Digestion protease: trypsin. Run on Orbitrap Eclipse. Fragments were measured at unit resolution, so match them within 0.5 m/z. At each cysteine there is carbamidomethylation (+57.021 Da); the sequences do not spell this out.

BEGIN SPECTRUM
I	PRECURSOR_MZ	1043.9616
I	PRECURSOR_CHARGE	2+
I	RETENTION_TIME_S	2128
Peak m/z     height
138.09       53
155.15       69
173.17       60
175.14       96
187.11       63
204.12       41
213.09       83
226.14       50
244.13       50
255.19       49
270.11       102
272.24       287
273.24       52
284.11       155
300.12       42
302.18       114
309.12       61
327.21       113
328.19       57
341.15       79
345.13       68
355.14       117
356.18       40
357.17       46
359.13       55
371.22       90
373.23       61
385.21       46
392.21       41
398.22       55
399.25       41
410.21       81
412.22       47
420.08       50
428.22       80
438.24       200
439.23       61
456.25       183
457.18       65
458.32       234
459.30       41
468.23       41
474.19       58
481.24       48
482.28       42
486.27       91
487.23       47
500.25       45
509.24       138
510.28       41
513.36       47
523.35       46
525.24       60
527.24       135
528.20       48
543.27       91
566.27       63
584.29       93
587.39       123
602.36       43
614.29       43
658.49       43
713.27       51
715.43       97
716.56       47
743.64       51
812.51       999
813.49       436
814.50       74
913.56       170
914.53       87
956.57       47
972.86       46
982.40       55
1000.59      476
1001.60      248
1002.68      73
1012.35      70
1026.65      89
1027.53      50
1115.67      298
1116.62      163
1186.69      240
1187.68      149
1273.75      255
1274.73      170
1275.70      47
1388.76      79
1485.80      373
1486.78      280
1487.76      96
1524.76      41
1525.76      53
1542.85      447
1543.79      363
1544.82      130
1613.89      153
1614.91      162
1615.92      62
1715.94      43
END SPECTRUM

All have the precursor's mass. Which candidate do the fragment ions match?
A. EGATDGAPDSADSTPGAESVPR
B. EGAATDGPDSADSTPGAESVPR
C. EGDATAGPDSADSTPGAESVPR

EGDATAGPDSADSTPGAESVPR, listed as C. For the b and y ions, the match counts are 24 for A, 22 for B and 26 for C.

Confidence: 99%
Annotation:
* 175.14 = y1
* 272.24 = y2
* 371.22 = y3
* 458.32 = y4
* 587.39 = y5
* 658.49 = y6
* 715.43 = y7
* 812.51 = y8
* 913.56 = y9
* 1000.59 = y10
* 1115.67 = y11
* 1186.69 = y12
* 1273.75 = y13
* 1388.76 = y14
* 1485.80 = y15
* 743.64 = y15^2
* 1542.85 = y16
* 1613.89 = y17
* 187.11 = b2
* 302.18 = b3
* 373.23 = b4
* 474.19 = b5
* 602.36 = b7
* 255.19 = y2-17
* 1524.76 = y16-18
* 1525.76 = y16-17
* 284.11 = b3-18
* 355.14 = b4-18
* 456.25 = b5-18
* 527.24 = b6-18
* 584.29 = b7-18
* 457.18 = b5-18 iso1
* 459.30 = y4 iso1
* 528.20 = b6-18 iso1
* 716.56 = y7 iso1
* 813.49 = y8 iso1
* 914.53 = y9 iso1
* 1001.60 = y10 iso1
* 1116.62 = y11 iso1
* 1187.68 = y12 iso1
* 1274.73 = y13 iso1
* 1486.78 = y15 iso1
* 1543.79 = y16 iso1
* 1614.91 = y17 iso1